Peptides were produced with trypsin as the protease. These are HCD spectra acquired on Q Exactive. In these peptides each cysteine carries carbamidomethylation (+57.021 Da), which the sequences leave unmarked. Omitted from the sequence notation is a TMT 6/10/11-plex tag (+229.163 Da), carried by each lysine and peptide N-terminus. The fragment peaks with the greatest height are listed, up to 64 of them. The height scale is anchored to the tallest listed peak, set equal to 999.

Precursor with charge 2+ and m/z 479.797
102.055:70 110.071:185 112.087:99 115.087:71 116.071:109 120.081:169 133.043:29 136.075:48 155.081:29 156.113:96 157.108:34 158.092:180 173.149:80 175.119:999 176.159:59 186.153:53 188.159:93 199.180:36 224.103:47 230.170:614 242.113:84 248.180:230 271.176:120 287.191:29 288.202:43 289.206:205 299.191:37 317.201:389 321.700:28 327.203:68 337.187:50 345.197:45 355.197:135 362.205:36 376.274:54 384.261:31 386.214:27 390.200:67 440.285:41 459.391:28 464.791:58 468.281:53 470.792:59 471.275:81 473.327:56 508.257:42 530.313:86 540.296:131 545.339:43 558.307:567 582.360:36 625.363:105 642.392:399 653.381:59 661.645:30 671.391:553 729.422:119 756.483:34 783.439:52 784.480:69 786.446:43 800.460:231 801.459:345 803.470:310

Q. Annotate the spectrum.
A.
175.119: y1
288.202: y2
545.339: y5
642.392: y6
321.700: y6++
317.201: b1
471.275: b3
558.307: b4
671.391: b5
784.480: b6
157.108: y1-H2O
158.092: y1-NH3
271.176: y2-NH3
384.261: y3-NH3
625.363: y6-NH3
540.296: b4-H2O
653.381: b5-H2O
289.206: a1
530.313: a4
756.483: a6
470.792: precursor-H2O++
155.081: int(PG)
224.103: int(PGS-H2O)
242.113: int(PGS)
355.197: int(PGSL)
468.281: int(PGSLI)
112.087: Imm-R-NH3
230.170: tag ion

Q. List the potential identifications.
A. SPGSLIR
Probability correct: 0.98